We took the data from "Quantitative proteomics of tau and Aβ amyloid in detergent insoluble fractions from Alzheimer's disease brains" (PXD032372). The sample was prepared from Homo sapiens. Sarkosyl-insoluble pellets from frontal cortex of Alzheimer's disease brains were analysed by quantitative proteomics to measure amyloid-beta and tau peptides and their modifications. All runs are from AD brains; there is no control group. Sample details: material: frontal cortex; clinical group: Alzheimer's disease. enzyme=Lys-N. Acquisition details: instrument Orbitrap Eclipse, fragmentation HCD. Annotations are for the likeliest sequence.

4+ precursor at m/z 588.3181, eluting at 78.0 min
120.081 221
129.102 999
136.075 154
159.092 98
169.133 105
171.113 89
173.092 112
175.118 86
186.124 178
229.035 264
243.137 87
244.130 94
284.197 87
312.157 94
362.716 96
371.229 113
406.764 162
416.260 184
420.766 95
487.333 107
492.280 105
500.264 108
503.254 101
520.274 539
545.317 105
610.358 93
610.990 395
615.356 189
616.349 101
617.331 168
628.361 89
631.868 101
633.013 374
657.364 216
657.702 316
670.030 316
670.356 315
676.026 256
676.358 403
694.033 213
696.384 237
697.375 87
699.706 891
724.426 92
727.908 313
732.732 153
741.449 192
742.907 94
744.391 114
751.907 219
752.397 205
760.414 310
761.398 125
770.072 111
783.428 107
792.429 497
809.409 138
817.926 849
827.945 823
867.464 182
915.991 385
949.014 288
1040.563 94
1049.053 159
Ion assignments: y13++ (817.926); b4+ (520.274); y15+++ (610.990); y15++ (915.991); y12++ (760.414); y11++ (696.384); y12-NH3++ (751.907); y14++ (867.464); b5+ (617.331); imm. Y (136.075); y13-NH3++ (809.409); y4+ (487.333); a4+ (492.280); y10++ (631.868); b4-NH3+ (503.254); int PVD (312.157); b2+ (244.130)
Candidates:
1. KDYIPVDQEELRDYVKARL (highly likely, 90%)
Precursor mass error: +4.4 ppm; Matched intensity: 29%; Protein: Cytoplasmic dynein 1 heavy chain 1 (DYNC1H1, Q14204); Location: 2879-2897; Observed mass: 2349.243 Da; Residues whose order the peaks leave open: K1-D2, Y3-I4, E10-V15, K16-L19